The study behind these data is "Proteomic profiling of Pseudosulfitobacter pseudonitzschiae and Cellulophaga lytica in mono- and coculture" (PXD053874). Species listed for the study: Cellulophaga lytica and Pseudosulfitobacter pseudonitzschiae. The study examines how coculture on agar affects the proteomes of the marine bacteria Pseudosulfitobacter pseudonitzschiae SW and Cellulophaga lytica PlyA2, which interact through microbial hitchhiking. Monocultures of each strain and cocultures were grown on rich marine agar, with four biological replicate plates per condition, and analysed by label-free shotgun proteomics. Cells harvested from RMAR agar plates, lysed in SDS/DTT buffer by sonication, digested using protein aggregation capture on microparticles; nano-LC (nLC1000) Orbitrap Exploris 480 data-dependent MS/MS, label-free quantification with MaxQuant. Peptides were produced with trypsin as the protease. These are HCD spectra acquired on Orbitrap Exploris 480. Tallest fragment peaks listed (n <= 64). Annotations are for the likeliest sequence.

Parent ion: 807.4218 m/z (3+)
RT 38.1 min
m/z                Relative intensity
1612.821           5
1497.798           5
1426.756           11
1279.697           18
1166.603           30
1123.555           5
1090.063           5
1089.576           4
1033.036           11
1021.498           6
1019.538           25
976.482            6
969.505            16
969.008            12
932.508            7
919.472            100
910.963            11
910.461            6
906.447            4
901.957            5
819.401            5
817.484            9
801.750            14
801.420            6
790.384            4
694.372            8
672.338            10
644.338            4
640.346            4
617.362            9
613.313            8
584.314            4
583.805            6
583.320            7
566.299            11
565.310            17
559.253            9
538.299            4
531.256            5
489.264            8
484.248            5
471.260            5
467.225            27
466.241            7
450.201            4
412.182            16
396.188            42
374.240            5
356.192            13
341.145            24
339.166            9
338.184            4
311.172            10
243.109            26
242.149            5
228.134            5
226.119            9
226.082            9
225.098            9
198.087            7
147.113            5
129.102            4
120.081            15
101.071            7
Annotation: 101.071 is a1; 120.081 is F immonium; 129.102 is y1-H2O; 147.113 is y1; 225.098 is b2-H2O; 226.082 is b2-NH3; 226.119 is internal PQ; 228.134 is internal NI; 242.149 is internal IGA; 243.109 is b2; 338.184 is b3-H2O; 339.166 is b3-NH3; 341.145 is internal PQD; 356.192 is b3; 374.240 is y3; 396.188 is b4-NH3; 412.182 is internal PQDA; 466.241 is b5-H2O; 467.225 is b5-NH3; 471.260 is y4-H2O; 484.248 is b5; 489.264 is y4; 559.253 is internal PQDAF; 565.310 is b6-H2O; 566.299 is b6-NH3; 583.320 is b6; 583.805 is y10^2+; 617.362 is y5; 640.346 is y11^2+; 672.338 is internal PQDAFL; 801.420 is precursor-H2O^3+; 801.750 is precursor-NH3^3+; 817.484 is y7; 910.461 is y16-H2O^2+; 910.963 is y16-NH3^2+; 919.472 is y16^2+; 932.508 is y8; 969.008 is y17^2+; 969.505 is y17^2+ isotope; 976.482 is b10-H2O; 1019.538 is y9; 1033.036 is y19^2+; 1089.576 is y20^2+; 1123.555 is b11-H2O; 1166.603 is y10; 1279.697 is y11; 1426.756 is y12; 1497.798 is y13; 1612.821 is y14
Matches:
  QNIGAVPQDAFLFSDSIKDNIK - very strong, 99%
Mods: none
Theoretical neutral mass: 2419.2383 Da
Matched intensity: 89%
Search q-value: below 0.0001
Organism: Cellulophaga lytica
Neutral mass: 2419.244 Da
Order not fixed by the main ion series: Q1-N2, G4-A5, P7-Q8, S16-I17, N20-I21